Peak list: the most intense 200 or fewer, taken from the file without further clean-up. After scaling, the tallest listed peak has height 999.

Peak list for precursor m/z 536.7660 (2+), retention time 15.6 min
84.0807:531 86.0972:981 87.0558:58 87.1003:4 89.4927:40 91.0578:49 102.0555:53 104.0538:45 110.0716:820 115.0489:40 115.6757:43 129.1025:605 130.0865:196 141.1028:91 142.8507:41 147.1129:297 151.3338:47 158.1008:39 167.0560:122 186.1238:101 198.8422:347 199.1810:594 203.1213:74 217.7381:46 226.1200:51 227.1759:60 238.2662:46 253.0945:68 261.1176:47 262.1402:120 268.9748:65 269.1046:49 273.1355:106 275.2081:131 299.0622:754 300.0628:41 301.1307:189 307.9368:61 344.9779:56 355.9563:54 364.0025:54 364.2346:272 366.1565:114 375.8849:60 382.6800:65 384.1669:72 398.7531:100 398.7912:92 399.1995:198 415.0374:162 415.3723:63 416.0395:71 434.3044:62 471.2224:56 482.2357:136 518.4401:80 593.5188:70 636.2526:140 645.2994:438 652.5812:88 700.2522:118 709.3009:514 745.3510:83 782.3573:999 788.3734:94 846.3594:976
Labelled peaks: 147.11 [y1 +K], 262.14 [y2 +D], 399.20 [y3 +H], 709.30 [y5 +YM(+15.99)], 846.36 [y6 +H], 227.18 [b2 +II], 364.23 [b3 +H], 129.10 [y1-H2O], 130.09 [y1-NH3], 482.24 [y4-CH4SO], 645.30 [y5-CH4SO], 782.36 [y6-CH4SO], 471.22 [y7-H2O^2+], 199.18 [a2], 253.09 [internal HD], 273.14 [internal HY-CO], 301.13 [internal HY], 84.08 [imm(K-NH3)], 86.10 [imm(L/I)], 104.05 [imm(M)], 110.07 [imm(H)], 87.10 [imm(L/I) M+1]
Best hit: IIHYM(+15.99)HDK
Confidence: 95%
Alternative assignments: none
Modifications: oxidation on M5 | Formula: C48H73N13O13S | Bonds covered: 5 of 7 | Observed mass: 1071.517 Da

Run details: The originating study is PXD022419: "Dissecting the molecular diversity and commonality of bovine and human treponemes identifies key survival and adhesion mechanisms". Experimental condition: organism: Treponema phagedenis; material: cell pellet. Cleaved with trypsin. Data acquired on Q Exactive.